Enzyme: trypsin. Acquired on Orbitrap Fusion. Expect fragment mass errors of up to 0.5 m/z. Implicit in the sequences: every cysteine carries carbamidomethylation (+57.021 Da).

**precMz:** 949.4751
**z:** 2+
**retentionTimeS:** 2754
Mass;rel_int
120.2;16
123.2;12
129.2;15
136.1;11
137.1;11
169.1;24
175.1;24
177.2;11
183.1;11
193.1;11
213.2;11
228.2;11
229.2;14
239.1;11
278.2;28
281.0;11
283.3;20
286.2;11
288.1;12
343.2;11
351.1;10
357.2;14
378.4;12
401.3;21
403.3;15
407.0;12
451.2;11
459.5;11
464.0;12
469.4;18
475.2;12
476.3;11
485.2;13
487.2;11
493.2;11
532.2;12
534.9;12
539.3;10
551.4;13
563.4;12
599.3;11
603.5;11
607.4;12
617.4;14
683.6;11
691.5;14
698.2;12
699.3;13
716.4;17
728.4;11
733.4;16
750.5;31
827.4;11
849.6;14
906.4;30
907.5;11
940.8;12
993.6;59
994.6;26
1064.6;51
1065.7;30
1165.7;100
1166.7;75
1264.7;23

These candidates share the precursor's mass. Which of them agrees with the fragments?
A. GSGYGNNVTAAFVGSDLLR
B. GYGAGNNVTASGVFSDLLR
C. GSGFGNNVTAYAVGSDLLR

Best fit: B

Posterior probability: 99%
Fragment assignments:
y11: 1165.7
y11 isotope: 1166.7
y9: 993.6
y10: 1064.6
y6: 750.5
y10 isotope: 1065.7
y8: 906.4
b3: 278.2
y9 isotope: 994.6
y1: 175.1
y12: 1264.7
y3: 401.3
b8-17: 716.4
b8: 733.4
imm(F): 120.2
b7-17: 617.4
y7: 849.6
imm(Y): 136.1
a2: 193.1
y8 isotope: 907.5
y5: 603.5